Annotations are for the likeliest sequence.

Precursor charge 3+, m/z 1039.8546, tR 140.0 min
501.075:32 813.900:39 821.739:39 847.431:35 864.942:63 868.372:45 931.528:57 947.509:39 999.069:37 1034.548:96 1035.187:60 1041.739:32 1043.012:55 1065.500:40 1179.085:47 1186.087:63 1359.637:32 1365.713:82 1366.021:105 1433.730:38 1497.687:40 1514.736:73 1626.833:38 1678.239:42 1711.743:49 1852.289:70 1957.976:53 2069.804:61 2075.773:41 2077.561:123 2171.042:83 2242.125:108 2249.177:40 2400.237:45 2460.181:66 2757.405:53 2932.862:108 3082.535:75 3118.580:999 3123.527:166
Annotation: y9 947.51 | y10 +S 1034.55 | b14 1626.83 | b14(2+) 813.90 | b19 2171.04 | b21(2+) +SI 1186.09
Interpretation: GHFEEEKQQLSSLITDLQSSISNLSQAK
Estimated probability: 0.60

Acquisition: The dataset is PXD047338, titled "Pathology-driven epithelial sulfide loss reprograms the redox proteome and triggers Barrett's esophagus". The sample comes from Homo sapiens. Biopsies lysed in HEN buffer with NBF-Cl; persulfidated proteins enriched (dimedone-based switch) or total proteome after methanol/chloroform precipitation; trypsin digestion, HLB desalting; nanoLC C18 gradient, timsTOF Pro 2 PASEF DDA; PEAKS Online. Sample details: material: esophageal biopsy. Peptides were generated by digestion with trypsin. Instrument for these spectra: timsTOF Pro 2.